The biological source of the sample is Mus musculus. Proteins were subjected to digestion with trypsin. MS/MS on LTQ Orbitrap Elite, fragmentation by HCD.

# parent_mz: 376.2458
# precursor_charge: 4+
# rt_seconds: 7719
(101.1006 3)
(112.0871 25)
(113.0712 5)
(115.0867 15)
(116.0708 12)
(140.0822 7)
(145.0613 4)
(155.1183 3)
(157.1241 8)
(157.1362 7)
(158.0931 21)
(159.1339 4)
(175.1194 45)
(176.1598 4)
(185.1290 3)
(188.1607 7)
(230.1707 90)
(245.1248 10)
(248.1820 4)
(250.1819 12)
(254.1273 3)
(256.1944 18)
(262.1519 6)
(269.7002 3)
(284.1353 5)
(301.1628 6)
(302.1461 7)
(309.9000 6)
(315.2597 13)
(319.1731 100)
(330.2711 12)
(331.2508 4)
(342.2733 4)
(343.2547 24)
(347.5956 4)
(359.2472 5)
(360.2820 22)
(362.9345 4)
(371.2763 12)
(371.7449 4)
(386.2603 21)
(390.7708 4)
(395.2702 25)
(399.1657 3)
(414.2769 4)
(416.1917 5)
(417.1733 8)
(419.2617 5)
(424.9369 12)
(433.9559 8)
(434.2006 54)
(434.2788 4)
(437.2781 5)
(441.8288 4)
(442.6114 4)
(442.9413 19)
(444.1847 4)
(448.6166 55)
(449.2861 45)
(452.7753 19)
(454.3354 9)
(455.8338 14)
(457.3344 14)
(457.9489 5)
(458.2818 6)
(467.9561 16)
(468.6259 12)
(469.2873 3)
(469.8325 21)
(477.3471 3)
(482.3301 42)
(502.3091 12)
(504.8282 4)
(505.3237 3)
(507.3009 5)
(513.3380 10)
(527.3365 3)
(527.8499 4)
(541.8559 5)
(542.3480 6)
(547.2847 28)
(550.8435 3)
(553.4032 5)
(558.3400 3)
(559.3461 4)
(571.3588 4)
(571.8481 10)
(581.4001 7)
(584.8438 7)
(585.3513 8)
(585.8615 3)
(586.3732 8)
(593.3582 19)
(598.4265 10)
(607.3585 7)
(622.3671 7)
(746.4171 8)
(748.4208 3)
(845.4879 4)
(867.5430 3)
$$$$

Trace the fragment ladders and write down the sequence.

With a charge of 4+, the precursor at m/z 376.2458 amounts to 1500.954 Da as a neutral molecule.

For the y series, read from the C-terminus and start from water plus a proton (19.018):
y1 175.1194: +156.1016 = R
y2 262.1519: +87.0325 = S
y3 319.1731: +57.0212 = G
y4 434.2006: +115.0275 = D
y5 547.2847: +113.0841 = L/I
Interval from the last y ion to the full peptide (MH+): 954.68 = residues left unassigned

b series from the N-terminal end, starting value H+ (1.007):
b1 343.2547: +342.2474 = L/I with the terminal +229.16
b3 598.4265: +255.1718 = a gap consistent with R + V

Given the precursor mass, the b ion at 598.4265 and the y ion at 547.2847 break bonds that are 357.26 apart: K(+229.16)

Combined: [TMT6plex]-L[255.1718]K[TMT6plex]LDGSR. These steps give only the mass of each gap. L is written for L/I.

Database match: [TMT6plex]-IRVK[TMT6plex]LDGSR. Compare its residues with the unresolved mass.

255.1718 Da is RV, whose residues add up to 255.170.
Total: 1500.951 Da calculated, 1500.954 Da from the precursor.

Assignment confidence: 0.99
Ion assignments:
mz,ion
175.12,y1
262.15,y2
319.17,y3
434.20,y4
547.28,y5
452.78,y6^2+
502.31,y7^2+
343.25,b1
250.18,b2^2+
598.43,b3
395.27,b6^3+
414.28,b7^3+
158.09,y1-17
245.12,y2-17
301.16,y3-18
302.15,y3-17
416.19,y4-18
417.17,y4-17
571.36,y8-18^2+
571.85,y8-17^2+
482.33,b2-17
581.40,b3-17
469.83,b4-17^2+
315.26,a1
371.74,precursor-18^4+
145.06,internal GS
457.33,internal VK[TMT6plex]
586.37,internal K[TMT6plex]LD
112.09,immonium R-17
230.17,whole tag